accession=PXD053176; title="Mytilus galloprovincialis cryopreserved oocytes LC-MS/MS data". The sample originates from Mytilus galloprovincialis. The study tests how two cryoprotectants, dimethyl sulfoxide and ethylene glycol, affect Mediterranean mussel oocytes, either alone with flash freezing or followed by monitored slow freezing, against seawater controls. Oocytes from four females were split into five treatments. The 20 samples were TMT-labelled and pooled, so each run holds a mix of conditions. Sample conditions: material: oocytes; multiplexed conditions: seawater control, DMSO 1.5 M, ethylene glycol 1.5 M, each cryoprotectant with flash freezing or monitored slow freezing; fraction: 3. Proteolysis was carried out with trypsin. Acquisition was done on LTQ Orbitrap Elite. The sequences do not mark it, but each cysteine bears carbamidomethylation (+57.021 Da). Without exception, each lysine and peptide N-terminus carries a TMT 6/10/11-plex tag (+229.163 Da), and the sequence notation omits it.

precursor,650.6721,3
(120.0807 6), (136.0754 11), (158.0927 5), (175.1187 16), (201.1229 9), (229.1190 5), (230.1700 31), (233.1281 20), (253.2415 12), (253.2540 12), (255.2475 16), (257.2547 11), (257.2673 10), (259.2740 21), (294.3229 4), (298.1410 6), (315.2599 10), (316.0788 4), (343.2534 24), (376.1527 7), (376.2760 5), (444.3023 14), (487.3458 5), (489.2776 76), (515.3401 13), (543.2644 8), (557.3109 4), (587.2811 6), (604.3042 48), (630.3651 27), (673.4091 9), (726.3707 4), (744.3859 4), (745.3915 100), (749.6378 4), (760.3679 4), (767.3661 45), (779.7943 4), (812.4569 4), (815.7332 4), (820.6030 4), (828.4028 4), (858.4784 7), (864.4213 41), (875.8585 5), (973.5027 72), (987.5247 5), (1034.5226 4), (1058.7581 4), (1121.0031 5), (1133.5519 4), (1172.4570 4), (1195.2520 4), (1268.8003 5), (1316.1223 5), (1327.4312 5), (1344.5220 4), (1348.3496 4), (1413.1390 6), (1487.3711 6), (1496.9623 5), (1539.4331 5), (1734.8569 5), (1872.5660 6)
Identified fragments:
175.12	y1 +R
489.28	y4 +SLN
604.30	y5 +N[+0.9840]
767.37	y6 +Y
864.42	y7 +P
343.25	b1 +L
444.30	b2 +T
515.34	b3 +A
630.37	b4 +D
745.39	b5 +D
858.48	b6 +L
973.50	b7 +D
158.09	y1-17
587.28	y5-17
315.26	a1
487.35	a3
201.12	SL internal
229.12	DL internal
376.15	PYN[+0.9840] internal
136.08	Imm-Y
230.17	cleaved tag
Best candidate: LTADDLDLPYN[+0.9840]SLNR
Assignment confidence: 95%
Modifications: deamidation on N11
Elemental formula: C82[13C]4H137N20[15N]O30
Theoretical neutral mass: 1948.9945 Da
Backbone bonds with an ion: 12 of 14
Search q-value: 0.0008
From protein: Uncharacterized protein (MGAL_10B050746, A0A8B6G4M7)
Residues: 120-134
Measured neutral mass: 1948.994 Da
Order not fixed by the main ion series: S12-N14